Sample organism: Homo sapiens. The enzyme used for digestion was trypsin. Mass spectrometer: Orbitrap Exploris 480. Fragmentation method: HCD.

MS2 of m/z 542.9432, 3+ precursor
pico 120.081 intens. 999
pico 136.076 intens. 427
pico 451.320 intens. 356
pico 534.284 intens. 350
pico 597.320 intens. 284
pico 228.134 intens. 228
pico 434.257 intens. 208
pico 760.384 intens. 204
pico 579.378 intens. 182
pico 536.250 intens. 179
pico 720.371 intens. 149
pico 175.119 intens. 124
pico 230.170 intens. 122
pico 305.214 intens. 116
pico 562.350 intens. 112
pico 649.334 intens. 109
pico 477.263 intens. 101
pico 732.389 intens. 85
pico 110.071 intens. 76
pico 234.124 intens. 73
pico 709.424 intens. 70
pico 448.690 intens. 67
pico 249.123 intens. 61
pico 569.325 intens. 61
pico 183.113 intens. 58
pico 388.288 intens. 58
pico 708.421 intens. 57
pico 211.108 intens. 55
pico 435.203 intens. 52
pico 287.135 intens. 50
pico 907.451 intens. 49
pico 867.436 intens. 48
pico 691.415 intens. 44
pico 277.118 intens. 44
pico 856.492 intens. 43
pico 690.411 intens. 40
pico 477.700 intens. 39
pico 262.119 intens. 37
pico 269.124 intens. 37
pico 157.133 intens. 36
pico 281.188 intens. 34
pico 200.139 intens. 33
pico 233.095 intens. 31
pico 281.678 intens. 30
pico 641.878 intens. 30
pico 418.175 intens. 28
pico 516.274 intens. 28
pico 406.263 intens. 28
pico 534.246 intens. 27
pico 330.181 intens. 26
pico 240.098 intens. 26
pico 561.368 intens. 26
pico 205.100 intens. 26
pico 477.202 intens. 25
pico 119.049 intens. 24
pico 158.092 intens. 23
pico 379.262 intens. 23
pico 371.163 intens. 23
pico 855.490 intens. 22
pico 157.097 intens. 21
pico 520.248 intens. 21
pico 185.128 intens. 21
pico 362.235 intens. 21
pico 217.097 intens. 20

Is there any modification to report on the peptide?
Yes, specifically a TMTpro tag on the N-terminus.

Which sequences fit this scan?
1. [+304.2071]-EYYFAITMER - 99%

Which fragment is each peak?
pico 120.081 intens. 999 [imm. F]
pico 136.076 intens. 427 [imm. Y]
pico 451.320 intens. 356 [unknown]
pico 534.284 intens. 350 [unknown]
pico 597.320 intens. 284 [b2]
pico 228.134 intens. 228 [unknown]
pico 434.257 intens. 208 [b1]
pico 760.384 intens. 204 [b3]
pico 579.378 intens. 182 [unknown]
pico 536.250 intens. 179 [y4]
pico 720.371 intens. 149 [y6]
pico 175.119 intens. 124 [y1]
pico 230.170 intens. 122 [unknown]
pico 305.214 intens. 116 [cleaved tag]
pico 562.350 intens. 112 [unknown]
pico 649.334 intens. 109 [y5]
pico 477.263 intens. 101 [unknown]
pico 732.389 intens. 85 [a3]
pico 110.071 intens. 76 [unknown]
pico 234.124 intens. 73 [unknown]
pico 709.424 intens. 70 [unknown]
pico 448.690 intens. 67 [unknown]
pico 249.123 intens. 61 [unknown]
pico 569.325 intens. 61 [a2]
pico 183.113 intens. 58 [unknown]
pico 388.288 intens. 58 [unknown]
pico 708.421 intens. 57 [unknown]
pico 211.108 intens. 55 [unknown]
pico 435.203 intens. 52 [y3]
pico 287.135 intens. 50 [y2-NH3]
pico 907.451 intens. 49 [b4]
pico 867.436 intens. 48 [y7]
pico 691.415 intens. 44 [unknown]
pico 277.118 intens. 44 [unknown]
pico 856.492 intens. 43 [unknown]
pico 690.411 intens. 40 [unknown]
pico 477.700 intens. 39 [unknown]
pico 262.119 intens. 37 [unknown]
pico 269.124 intens. 37 [unknown]
pico 157.133 intens. 36 [int. AI-CO]
pico 281.188 intens. 34 [unknown]
pico 200.139 intens. 33 [unknown]
pico 233.095 intens. 31 [int. TM]
pico 281.678 intens. 30 [unknown]
pico 641.878 intens. 30 [unknown]
pico 418.175 intens. 28 [y3-NH3]
pico 516.274 intens. 28 [unknown]
pico 406.263 intens. 28 [a1]
pico 534.246 intens. 27 [unknown]
pico 330.181 intens. 26 [unknown]
pico 240.098 intens. 26 [unknown]
pico 561.368 intens. 26 [unknown]
pico 205.100 intens. 26 [int. TM-CO]
pico 477.202 intens. 25 [unknown]
pico 119.049 intens. 24 [unknown]
pico 158.092 intens. 23 [y1-NH3]
pico 379.262 intens. 23 [unknown]
pico 371.163 intens. 23 [unknown]
pico 855.490 intens. 22 [unknown]
pico 157.097 intens. 21 [unknown]
pico 520.248 intens. 21 [unknown]
pico 185.128 intens. 21 [int. AI]
pico 362.235 intens. 21 [unknown]
pico 217.097 intens. 20 [unknown]

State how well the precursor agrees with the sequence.
Theory gives m/z 542.9434; the error is then -0.4 ppm.

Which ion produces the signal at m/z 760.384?
That's b3 at m/z 760.384, in other words the first 3 residues (EYY), charge 1+.